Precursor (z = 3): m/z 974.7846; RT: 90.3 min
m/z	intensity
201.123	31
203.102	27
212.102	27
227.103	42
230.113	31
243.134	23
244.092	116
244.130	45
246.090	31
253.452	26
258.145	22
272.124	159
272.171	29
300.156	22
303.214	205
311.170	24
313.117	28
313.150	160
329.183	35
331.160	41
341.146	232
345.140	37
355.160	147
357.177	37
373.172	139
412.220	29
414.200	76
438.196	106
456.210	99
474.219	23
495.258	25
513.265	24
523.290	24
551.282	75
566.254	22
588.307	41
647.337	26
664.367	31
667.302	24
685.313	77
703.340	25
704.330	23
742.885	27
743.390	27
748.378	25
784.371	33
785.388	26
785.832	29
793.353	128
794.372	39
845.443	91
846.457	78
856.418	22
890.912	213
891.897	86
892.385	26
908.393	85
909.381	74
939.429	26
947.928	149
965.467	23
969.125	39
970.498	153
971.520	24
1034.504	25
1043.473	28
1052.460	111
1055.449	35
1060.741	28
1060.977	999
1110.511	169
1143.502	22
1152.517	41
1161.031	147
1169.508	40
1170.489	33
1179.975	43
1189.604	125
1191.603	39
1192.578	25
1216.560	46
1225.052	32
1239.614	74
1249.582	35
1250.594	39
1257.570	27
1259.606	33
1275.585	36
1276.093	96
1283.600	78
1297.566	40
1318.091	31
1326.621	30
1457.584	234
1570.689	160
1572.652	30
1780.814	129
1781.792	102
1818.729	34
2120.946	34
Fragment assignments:
| m/z | ion |
|---|---|
| 303.214 | y2 |
| 793.353 | y6 |
| 908.393 | y7 |
| 1055.449 | y8 |
| 1169.508 | y9 |
| 1297.566 | y10 |
| 1457.584 | y11 |
| 1570.689 | y12 |
| 785.832 | y12²⁺ |
| 1780.814 | y14 |
| 890.912 | y14²⁺ |
| 947.928 | y15²⁺ |
| 2120.946 | y17 |
| 1060.977 | y17²⁺ |
| 1110.511 | y18²⁺ |
| 1161.031 | y19²⁺ |
| 1225.052 | y20²⁺ |
| 1275.585 | y21²⁺ |
| 272.124 | b3 |
| 373.172 | b4 |
| 474.219 | b5 |
| 939.429 | y15-NH3²⁺ |
| 1052.460 | y17-NH3²⁺ |
| 1152.517 | y19-NH3²⁺ |
| 1216.560 | y20-NH3²⁺ |
| 355.160 | b4-H2O |
| 456.210 | b5-H2O |
| 685.313 | b7-H2O |
| 784.371 | b8-H2O |
| 244.130 | a3 |
| 969.125 | precursor-NH3³⁺ |
| 201.123 | int VT |
| 203.102 | int TT |
| 212.102 | int NP |
| 227.103 | int PE |
| 230.113 | int TQ |
| 244.092 | int EN |
| 258.145 | int GVT |
| 311.170 | int QTV-H2O |
| 313.150 | int TTQ-H2O |
| 329.183 | int QTV |
| 331.160 | int TTQ |
| 341.146 | int PEN |
| 438.196 | int PENP |
| 551.282 | int PENPI |
| 664.367 | int PENPIL |
| 1276.093 | y21²⁺ M+1 |
Sequence: DGVTTQTVPENPILC(cam)QNFDC(cam)NTDKR
How sure: 99%
Formula: C120H192N36O45S2; Calculated mass: 2921.3284 Da; Precursor mass error: +1.2 ppm; Intensity explained: 69%; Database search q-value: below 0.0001; Organism: Nematostella vectensis; Measured neutral mass: 2921.332 Da; Order not fixed by the main ion series: D1-V3, P9-E10, P12-I13, C20-D23, K24-R25

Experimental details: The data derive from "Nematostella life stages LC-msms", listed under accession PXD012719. The material is from Nematostella vectensis. The protein sample was treated with trypsin for digestion. Which instrument and fragmentation? Q Exactive and HCD.